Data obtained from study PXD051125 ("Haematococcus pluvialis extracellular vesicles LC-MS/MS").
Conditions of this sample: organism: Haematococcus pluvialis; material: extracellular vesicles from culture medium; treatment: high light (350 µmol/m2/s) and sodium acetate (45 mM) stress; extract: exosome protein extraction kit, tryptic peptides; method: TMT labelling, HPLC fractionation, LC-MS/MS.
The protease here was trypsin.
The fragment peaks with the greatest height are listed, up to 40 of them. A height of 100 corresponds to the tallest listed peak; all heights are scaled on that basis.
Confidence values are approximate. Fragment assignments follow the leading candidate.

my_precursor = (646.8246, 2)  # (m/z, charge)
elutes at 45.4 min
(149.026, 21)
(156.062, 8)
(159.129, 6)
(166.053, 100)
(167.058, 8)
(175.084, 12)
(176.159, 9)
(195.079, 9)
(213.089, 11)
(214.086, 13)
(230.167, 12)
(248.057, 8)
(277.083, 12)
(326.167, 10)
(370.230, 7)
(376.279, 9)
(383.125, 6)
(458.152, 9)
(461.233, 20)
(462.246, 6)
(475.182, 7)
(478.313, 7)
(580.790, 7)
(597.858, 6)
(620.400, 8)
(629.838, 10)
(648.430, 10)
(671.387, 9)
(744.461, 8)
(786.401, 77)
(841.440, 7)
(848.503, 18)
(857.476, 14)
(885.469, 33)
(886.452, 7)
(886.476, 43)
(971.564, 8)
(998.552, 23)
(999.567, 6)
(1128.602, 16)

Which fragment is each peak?
y1 166.05
y1 iso1 167.06
y2-H2O 277.08
b2 461.23
b5 786.40
a6 857.48
b6 885.47
b7 998.55

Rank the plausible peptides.
(+229.16)-AC(+57.02)PLDVLEM(+15.99)
How sure: 99%

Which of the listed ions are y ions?
y1.

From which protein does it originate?
Photosystem I iron-sulfur center (psaC, A0A0S2ICM7, Haematococcus lacustris), residues 20 to 28.